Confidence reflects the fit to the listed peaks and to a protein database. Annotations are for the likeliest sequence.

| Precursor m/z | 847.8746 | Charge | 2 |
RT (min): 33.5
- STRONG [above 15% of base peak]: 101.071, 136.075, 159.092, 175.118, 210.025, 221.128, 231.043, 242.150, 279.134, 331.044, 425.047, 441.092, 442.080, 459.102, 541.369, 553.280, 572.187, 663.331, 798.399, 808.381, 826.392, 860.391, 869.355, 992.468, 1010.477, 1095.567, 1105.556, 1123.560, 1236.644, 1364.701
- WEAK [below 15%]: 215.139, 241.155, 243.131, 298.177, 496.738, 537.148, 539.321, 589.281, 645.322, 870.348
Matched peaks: 175.118 y1, 860.391 y7, 221.128 a2, 159.092 imm(W)
Sequences that fit:
#1 TFGWNNDPC(+57.02)EAVER (confidence 60%)
#2 another sequence or form (confidence 40%)
Observed mass: 1693.735 Da

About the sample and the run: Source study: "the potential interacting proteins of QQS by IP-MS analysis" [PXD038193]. Derived from Arabidopsis thaliana. The sample: material: anthers; time: flower stage 12-15; genotype: QQS overexpression (35S:QQS-GFP); extract: anti-GFP immunoprecipitation. The proteins underwent trypsin digestion. Peptides were fragmented with HCD and the spectra were recorded on LTQ.